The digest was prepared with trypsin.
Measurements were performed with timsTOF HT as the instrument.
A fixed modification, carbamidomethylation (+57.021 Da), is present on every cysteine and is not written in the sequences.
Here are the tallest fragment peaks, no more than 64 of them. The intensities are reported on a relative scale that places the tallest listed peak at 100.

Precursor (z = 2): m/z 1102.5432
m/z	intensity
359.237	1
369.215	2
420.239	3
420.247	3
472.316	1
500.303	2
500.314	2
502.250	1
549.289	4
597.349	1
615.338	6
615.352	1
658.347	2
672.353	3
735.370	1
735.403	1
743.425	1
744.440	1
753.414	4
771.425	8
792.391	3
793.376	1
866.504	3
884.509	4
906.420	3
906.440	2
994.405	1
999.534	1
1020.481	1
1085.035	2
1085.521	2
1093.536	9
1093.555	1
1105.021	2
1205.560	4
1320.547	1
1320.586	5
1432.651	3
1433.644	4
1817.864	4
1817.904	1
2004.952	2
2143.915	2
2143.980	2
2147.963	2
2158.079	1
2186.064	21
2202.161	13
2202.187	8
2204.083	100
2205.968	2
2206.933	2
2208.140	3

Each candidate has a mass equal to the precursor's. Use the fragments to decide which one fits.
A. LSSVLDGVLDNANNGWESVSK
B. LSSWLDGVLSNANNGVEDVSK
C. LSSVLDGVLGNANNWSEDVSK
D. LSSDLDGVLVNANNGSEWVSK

A

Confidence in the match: 99%
Fragment ions:
mz,ion
369.215,b4-H2O
420.247,y4
472.316,a5
500.303,b5
549.289,y5
615.338,b6
672.353,b7
735.370,y6
753.414,b8-H2O
771.425,b8
792.391,y7
866.504,b9-H2O
884.509,b9
906.440,y8
999.534,b10
1020.481,y9
1093.536,precursor-H2O^2
1205.560,y11
1320.586,y12
1433.644,y13
1817.864,y17
2204.083,precursor